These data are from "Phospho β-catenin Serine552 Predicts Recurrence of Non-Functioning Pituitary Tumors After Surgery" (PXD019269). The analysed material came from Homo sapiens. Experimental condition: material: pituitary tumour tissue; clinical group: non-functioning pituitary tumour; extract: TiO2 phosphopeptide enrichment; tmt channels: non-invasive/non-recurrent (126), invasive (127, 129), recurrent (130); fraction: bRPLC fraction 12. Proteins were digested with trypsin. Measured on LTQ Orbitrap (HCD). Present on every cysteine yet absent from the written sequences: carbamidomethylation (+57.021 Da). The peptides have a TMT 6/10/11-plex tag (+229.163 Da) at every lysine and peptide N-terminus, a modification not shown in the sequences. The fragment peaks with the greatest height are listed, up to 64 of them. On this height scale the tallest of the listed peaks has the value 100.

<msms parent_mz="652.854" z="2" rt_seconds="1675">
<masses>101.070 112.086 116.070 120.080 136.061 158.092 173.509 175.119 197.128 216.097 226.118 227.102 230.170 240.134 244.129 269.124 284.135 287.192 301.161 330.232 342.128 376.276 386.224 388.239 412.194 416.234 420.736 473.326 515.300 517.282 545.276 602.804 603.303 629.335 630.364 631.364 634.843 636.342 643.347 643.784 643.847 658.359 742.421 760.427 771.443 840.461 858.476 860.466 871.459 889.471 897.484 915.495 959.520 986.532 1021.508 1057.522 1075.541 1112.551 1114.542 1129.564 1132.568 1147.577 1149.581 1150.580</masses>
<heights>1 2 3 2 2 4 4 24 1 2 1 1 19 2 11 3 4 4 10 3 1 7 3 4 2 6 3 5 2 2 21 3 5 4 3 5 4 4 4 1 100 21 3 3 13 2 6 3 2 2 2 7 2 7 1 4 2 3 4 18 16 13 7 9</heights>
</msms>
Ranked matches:
  GEETVLGGGTR, 0.99
Theoretical neutral mass: 1303.6935 Da | Bond coverage: 6 of 10 | Source protein: G patch domain-containing protein 4 (GPATCH4, Q5T3I0) | Location: 353-363 | Observed mass: 1303.693 Da | Residues whose order the peaks leave open: T4-L6, G8-T10
Annotation: p-H2O++ 643.847 | y1 175.119 | b3 545.276 | whole tag 230.170 | b7 915.495 | b6 858.476 | b2 416.234 | y1-NH3 158.092 | b1 287.192 | a2 388.239 | y8-H2O 742.421 | y8 760.427 | b7-H2O 897.484 | a3 517.282 | y9-H2O 871.459 | imm. R-NH3 112.086 | b6-H2O 840.461 | internal GGT 216.097 | y9 889.471